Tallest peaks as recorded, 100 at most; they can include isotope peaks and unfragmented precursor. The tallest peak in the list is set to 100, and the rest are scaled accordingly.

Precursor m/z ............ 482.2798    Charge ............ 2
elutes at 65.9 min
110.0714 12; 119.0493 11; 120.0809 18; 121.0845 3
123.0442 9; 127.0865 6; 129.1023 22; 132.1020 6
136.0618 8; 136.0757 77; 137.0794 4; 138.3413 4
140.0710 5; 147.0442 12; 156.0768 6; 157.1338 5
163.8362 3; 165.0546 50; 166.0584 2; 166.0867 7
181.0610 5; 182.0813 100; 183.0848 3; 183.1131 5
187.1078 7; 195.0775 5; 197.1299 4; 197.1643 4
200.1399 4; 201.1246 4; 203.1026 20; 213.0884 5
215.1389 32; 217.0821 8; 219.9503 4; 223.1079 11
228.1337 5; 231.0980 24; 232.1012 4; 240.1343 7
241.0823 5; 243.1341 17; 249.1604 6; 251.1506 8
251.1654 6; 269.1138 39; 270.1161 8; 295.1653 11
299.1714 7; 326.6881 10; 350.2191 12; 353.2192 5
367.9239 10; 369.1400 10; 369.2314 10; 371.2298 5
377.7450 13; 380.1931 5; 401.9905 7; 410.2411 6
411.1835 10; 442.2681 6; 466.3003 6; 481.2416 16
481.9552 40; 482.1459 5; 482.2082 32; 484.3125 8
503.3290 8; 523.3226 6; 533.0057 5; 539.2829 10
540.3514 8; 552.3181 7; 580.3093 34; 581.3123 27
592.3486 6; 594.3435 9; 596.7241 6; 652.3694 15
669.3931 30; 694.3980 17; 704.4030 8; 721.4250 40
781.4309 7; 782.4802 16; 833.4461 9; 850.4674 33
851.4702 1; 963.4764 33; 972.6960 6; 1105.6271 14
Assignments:
182.0813  y(1)
295.1653  y(2)
721.4250  y(6)
850.4674  y(7)
243.1341  b(2)
371.2298  b(3)
484.3125  b(4)
669.3931  b(6)
782.4802  b(7)
704.4030  y(6)-NH3
833.4461  y(7)-NH3
353.2192  b(3)-H2O
466.3003  b(4)-H2O
652.3694  b(6)-NH3
326.6881  b(6)-NH3++
215.1389  a(2)
299.1714  IAN internal
442.2681  EKIA internal
136.0757  immonium Y
137.0794  immonium Y 13C
183.0848  y(1) 13C
851.4702  y(7) 13C
Best match: IEKIANLY - probable
Modifications: none; Elemental formula: C45H74N10O13; Theoretical neutral mass: 962.5437 Da; Precursor error: +1.4 ppm; Intensity explained: 37%; Cleavages seen: 6 of 7; Taxon: Homo sapiens; Neutral mass: 962.545 Da; Stretches of unproven order: A5-N6

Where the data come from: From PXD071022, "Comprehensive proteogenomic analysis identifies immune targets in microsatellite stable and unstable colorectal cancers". Material from Homo sapiens was analysed. Sample details: material: primary tumor tissue (large intestine); clinical group: colorectal adenocarcinoma; extract: HLA class I peptides (W6/32 immunoprecipitation). The peptides were not produced by a protease digestion step. The data come from Orbitrap Ascend.